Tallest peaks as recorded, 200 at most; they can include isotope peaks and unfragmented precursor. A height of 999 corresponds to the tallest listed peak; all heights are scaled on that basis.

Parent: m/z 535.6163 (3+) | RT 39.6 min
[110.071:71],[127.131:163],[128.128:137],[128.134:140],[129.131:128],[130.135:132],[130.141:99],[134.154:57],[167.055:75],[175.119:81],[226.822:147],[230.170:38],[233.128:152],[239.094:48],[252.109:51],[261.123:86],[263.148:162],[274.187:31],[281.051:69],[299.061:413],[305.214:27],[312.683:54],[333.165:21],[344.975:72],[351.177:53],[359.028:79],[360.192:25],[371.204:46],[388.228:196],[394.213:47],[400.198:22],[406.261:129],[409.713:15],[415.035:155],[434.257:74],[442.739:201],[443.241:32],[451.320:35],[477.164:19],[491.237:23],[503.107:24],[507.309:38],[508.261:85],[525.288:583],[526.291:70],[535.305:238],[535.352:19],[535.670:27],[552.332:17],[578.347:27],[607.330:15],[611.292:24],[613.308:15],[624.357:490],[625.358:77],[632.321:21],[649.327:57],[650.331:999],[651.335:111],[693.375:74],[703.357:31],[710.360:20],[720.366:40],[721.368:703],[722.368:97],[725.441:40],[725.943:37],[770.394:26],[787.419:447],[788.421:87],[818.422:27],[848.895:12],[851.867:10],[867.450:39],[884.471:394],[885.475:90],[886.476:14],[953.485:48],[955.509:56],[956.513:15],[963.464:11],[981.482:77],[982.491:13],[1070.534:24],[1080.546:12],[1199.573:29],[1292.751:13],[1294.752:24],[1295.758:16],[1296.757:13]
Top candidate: (+304.21)-TEDAPYVHNVR (prob. 0.99)
Mods: a TMTpro tag on the N-terminus | Monoisotopic mass: 1603.8279 Da | Error: -0.5 ppm | Matched intensity: 79%
Peak identities: 175.12 y1 | 274.19 y2 | 388.23 y3 | 525.29 y4 | 263.15 y4++ | 624.36 y5 | 312.68 y5++ | 787.42 y6 | 394.21 y6++ | 884.47 y7 | 442.74 y7++ | 955.51 y8 | 1070.53 y9 | 1199.57 y10 | 406.26 b1 | 650.33 b3 | 721.37 b4 | 818.42 b5 | 981.48 b6 | 1080.55 b7 | 371.20 y3-NH3 | 508.26 y4-NH3 | 607.33 y5-NH3 | 770.39 y6-NH3 | 867.45 y7-NH3 | 632.32 b3-H2O | 703.36 b4-H2O | 963.46 b6-H2O | 507.31 a2 | 693.38 a4 | 953.49 a6 | 233.13 int(PY-CO) | 252.11 int(HN) | 261.12 int(PY) | 351.18 int(VHN) | 360.19 int(PYV) | 400.20 int(YVH) | 611.29 int(PYVHN) | 710.36 int(PYVHNV) | 110.07 H immonium | 305.21 tag ion | 127.13 reporter ion | 128.13 reporter ion | 128.13 reporter ion | 129.13 reporter ion | 130.14 reporter ion | 130.14 reporter ion | 134.15 reporter ion | 443.24 y7++ iso1 | 526.29 y4 iso1 | 625.36 y5 iso1 | 651.34 b3 iso1 | 722.37 b4 iso1 | 788.42 y6 iso1 | 885.48 y7 iso1 | 886.48 y7 iso2 | 956.51 y8 iso1 | 982.49 b6 iso1

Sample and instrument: Cleavage enzyme: trypsin. Instrument of acquisition: Orbitrap Fusion Lumos.